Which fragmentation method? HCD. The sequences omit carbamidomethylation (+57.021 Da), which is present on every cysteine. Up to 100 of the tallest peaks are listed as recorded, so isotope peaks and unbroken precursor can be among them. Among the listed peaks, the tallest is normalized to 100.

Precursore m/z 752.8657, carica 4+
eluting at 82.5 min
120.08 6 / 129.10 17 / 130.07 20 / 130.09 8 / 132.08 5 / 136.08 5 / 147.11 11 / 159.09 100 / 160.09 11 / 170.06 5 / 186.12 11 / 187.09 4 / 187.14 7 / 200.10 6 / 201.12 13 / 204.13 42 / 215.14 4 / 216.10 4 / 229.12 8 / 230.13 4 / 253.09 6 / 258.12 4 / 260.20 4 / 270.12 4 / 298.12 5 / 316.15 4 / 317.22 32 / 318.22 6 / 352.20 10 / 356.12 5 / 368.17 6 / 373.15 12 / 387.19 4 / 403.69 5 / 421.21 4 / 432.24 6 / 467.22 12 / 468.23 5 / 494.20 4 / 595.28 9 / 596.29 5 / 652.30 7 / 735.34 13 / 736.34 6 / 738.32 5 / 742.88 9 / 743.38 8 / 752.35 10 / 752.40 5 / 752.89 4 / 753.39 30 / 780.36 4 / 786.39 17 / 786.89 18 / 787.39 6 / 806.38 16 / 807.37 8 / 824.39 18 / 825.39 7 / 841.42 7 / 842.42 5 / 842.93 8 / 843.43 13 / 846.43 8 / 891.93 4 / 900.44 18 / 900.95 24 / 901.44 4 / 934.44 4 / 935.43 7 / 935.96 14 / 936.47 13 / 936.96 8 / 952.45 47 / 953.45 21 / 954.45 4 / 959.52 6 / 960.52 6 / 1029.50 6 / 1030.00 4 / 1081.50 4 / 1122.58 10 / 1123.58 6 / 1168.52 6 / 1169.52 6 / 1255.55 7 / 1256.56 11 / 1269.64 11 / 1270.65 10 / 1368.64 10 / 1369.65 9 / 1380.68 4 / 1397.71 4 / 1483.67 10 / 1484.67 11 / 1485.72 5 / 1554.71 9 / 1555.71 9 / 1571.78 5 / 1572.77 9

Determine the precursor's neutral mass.
Result 3007.434 Da; calc: (m/z − 1.00728) × 4.

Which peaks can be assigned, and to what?
y1 (147.11) | y2 (204.13) | y3 (317.22) | y4 (432.24) | y7 (846.43) | y8 (959.52) | y9 (1122.58) | y10 (1269.64) | y11 (1397.71) | y12++ (742.88) | y13 (1571.78) | y13++ (786.39) | y14++ (842.93) | y15++ (900.44) | y16++ (935.96) | b2 (215.14) | b3 (352.20) | b4 (467.22) | b5 (595.28) | b6 (652.30) | b8 (824.39) | b9 (952.45) | b15++ (806.38) | y1-H2O (129.10) | y1-NH3 (130.09) | y2-H2O (186.12) | y11-NH3 (1380.68) | y15-NH3++ (891.93) | b7-H2O (735.34) | b7-H2O++ (368.17) | b8-H2O++ (403.69) | b9-H2O (934.44) | b9-NH3 (935.43) | a2 (187.14) | internal AQ (200.10) | internal LS (201.12) | internal SQ (216.10) | internal DL (229.12) | internal WA-CO (230.13) | internal HD (253.09) | internal WA (258.12) | internal DLS (316.15) | internal WAD (373.15) | internal ADLS (387.19) | F immonium (120.08) | Y immonium (136.08) | W immonium (159.09) | W immonium M+1 (160.09) | y3 M+1 (318.22) | b4 M+1 (468.23) | b5 M+1 (596.29) | b7-H2O M+1 (736.34) | y12++ M+1 (743.38) | y13++ M+1 (786.89) | y13++ M+2 (787.39) | b8 M+1 (825.39) | y14++ M+1 (843.43) | y15++ M+1 (900.95) | y15++ M+2 (901.44) | y16++ M+1 (936.47) | y16++ M+2 (936.96) | b9 M+1 (953.45) | b9 M+2 (954.45) | y8 M+1 (960.52) | y9 M+1 (1123.58) | y10 M+1 (1270.65) | y13 M+1 (1572.77)

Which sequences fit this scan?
{"TLHDQGTAQWADLSSQFYLREEDIGK": "99%"}

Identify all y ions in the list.
y1, y2, y3, y4, y7, y8, y9, y10, y11, y12, y13, y14, y15 and y16.

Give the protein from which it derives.
Ubiquitin-like modifier-activating enzyme 1 (UBA1, P22314), residues 100 to 125.